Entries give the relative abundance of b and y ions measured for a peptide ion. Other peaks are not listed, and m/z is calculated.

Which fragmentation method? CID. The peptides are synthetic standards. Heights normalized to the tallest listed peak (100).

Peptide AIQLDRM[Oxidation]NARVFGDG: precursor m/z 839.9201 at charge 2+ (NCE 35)
248.088 1 y3
313.187 1 b3
395.156 1 y4
418.206 1 y8^2
426.271 1 b4
491.724 1 y9^2
494.225 1 y5
515.261 1 b9^2
541.298 1 b5
569.775 28 y10^2
593.311 3 b10^2
627.288 1 y11^2
642.846 1 b11^2
650.326 2 y6
683.830 1 y12^2
697.399 2 b6
716.380 1 b12^2
721.363 6 y7
744.891 1 b13^2
747.860 1 y13^2
802.404 100 b14^2
804.402 3 y14^2
835.406 1 y8
844.435 1 b7
958.477 1 b8
982.441 1 y9
1029.515 1 b9
1138.542 1 y10
1185.616 1 b10
1253.569 1 y11
1284.684 1 b11
1488.774 1 b13

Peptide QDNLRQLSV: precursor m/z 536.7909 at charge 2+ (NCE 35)
205.118 43 y2
244.093 7 b2
314.164 1 b5^2
318.202 11 y3
358.136 2 b3
358.227 2 y6^2
378.193 5 b6^2
415.248 1 y7^2
434.735 34 b7^2
446.261 10 y4
471.220 8 b4
478.251 100 b8^2
602.362 25 y5
627.321 9 b5
715.446 6 y6
755.379 12 b6
829.489 15 y7
868.464 50 b7
944.516 2 y8
955.496 3 b8

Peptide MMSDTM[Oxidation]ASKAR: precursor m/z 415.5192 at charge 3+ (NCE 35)
175.119 1 y1
246.156 1 y2
263.088 14 b2
340.181 1 y6^2
350.120 1 b3
374.251 1 y3
390.705 7 y7^2
448.219 2 y8^2
465.147 1 b4
491.735 100 y9^2
500.201 1 b9^2
532.320 1 y5
535.719 1 b10^2
557.255 73 y10^2
566.195 1 b5
713.230 1 b6

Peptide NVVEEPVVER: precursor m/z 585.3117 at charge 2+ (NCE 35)
175.119 1 y1
214.119 19 b2
300.179 1 y5^2
304.162 4 y2
313.187 27 b3
364.701 1 y6^2
403.230 2 y3
429.222 1 y7^2
442.230 10 b4
478.756 15 y8^2
502.298 1 y4
571.272 12 b5
599.351 35 y5
668.325 1 b6
728.394 29 y6
767.393 1 b7
857.436 69 y7
866.462 3 b8
956.505 100 y8
995.504 1 b9
1055.573 1 y9

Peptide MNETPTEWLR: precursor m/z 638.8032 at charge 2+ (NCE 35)
246.091 15 b2
288.203 4 y2
375.133 14 b3
401.216 2 y6^2
451.740 1 y7^2
474.282 11 y3
476.181 28 b4
516.261 1 y8^2
573.234 7 b5
573.283 7 y9^2
603.325 3 y4
674.281 1 b6
704.373 2 y5
801.425 100 y6
803.324 5 b7
902.473 33 y7
989.403 3 b8
1031.516 26 y8
1102.487 3 b9
1145.559 5 y9

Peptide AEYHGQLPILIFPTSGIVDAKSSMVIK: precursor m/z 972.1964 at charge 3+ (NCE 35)
289.173 1 y5^2
359.265 3 y3
400.190 2 b7^2
432.255 3 y8^2
448.717 5 b8^2
490.306 3 y4
501.209 9 b4
505.259 11 b9^2
539.302 7 y10^2
558.231 8 b5
561.801 30 b10^2
577.338 5 y5
595.844 8 y11^2
618.343 24 b11^2
624.355 8 y12^2
664.370 18 y6
667.871 8 y13^2
686.289 19 b6
691.877 3 b12^2
718.395 2 y14^2
740.403 4 b13^2
766.921 83 y15^2
792.465 10 y7
799.373 56 b7
834.443 6 b15^2
840.455 70 y16^2
863.502 37 y8
896.997 31 y17^2
919.496 15 b17^2
953.540 35 y18^2
978.529 10 y9
1009.510 20 b9
1026.544 5 b19^2
1058.608 100 y20^2
1062.062 3 b20^2
1077.597 34 y10
1115.150 14 y21^2
1122.594 29 b10
1169.626 7 b22^2
1190.681 10 y11
1207.690 60 y23^2
1213.142 6 b23^2
1235.678 55 b11
1247.703 23 y12
1276.219 10 y24^2
1278.662 11 b24^2
1328.196 5 b25^2
1334.735 10 y13
1357.751 4 y25^2
1382.747 52 b12
1384.738 29 b26^2
1435.782 10 y14
1479.799 1 b13
1532.835 58 y15
1580.847 2 b14
1667.879 2 b15
1679.904 14 y16
1724.901 1 b16
1792.988 1 y17
1837.985 3 b17
1906.072 1 y18
1937.053 1 b18

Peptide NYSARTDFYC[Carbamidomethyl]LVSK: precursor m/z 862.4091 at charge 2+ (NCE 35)
278.114 3 b2
333.213 14 y3
365.146 3 b3
404.683 4 b7^2
436.183 3 b4
446.297 14 y4
478.217 3 b8^2
516.247 2 y8^2
559.749 12 b9^2
566.771 6 y9^2
592.284 24 b5
606.328 27 y5
639.764 44 b10^2
644.821 6 y10^2
680.340 13 y11^2
693.331 10 b6
696.306 37 b11^2
723.856 27 y12^2
745.840 31 b12^2
769.391 23 y6
789.356 24 b13^2
805.388 30 y13^2
808.358 100 b7
916.460 64 y7
955.427 31 b8
1031.487 11 y8
1118.490 46 b9
1132.534 10 y9
1278.521 36 b10
1288.635 2 y10
1359.673 3 y11
1391.605 59 b11
1446.705 10 y12
1490.673 98 b12
1577.705 22 b13
1609.768 1 y13

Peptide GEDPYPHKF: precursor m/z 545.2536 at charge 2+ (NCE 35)
166.086 2 y1
187.071 16 b2
264.650 1 y4^2
294.181 28 y2
302.098 28 b3
346.182 4 y5^2
394.708 100 y6^2
399.151 7 b4
431.240 7 y3
452.222 73 y7^2
462.714 18 b8^2
528.293 66 y4
562.214 17 b5
659.267 3 b6
691.356 5 y5
788.409 69 y6
796.326 32 b7
903.436 14 y7
924.421 7 b8